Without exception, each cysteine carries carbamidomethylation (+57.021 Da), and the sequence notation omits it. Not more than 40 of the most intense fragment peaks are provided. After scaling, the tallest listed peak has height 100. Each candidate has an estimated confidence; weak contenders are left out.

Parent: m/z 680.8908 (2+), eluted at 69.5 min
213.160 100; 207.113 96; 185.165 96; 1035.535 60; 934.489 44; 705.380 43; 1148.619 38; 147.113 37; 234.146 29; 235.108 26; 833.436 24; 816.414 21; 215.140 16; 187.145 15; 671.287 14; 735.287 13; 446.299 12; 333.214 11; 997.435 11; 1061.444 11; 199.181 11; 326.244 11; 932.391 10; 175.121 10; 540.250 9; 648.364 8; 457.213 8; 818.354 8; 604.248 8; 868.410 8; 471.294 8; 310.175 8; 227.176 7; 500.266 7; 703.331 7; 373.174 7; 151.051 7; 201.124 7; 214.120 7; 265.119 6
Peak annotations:
| m/z | ion |
|---|---|
| 213.160 | b2+ |
| 185.165 | a2+ |
| 1035.535 | y10+ |
| 934.489 | y9+ |
| 705.380 | y7+ |
| 1148.619 | y11+ |
| 147.113 | y1+ |
| 234.146 | y2+ |
| 833.436 | y8+ |
| 816.414 | y8-NH3+ |
| 215.140 | int LT |
| 187.145 | int LT-CO |
| 446.299 | y4+ |
| 333.214 | y3+ |
| 199.181 | int LL-CO |
| 326.244 | b3+ |
| 648.364 | y6+ |
| 227.176 | int LL |
| 373.174 | int GSDL |
Sequences that fit:
1. VLLTTQGSDLVSK - 0.99
Mods: none
Molecular formula: C59H105N15O21
Explained intensity: 67%
Bond coverage: 10 of 12
Precursor neutral mass: 1359.767 Da
Order taken from the database: V1-L2, S8-D9

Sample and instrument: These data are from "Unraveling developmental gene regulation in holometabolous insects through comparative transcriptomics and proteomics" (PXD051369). Biological source: Bombyx mori. Sample conditions: material: whole animal; time: pupa, day 3 post-pupation; stage: pupa. enzyme=trypsin. MS2 spectra: HCD, acquired on Orbitrap Exploris 480.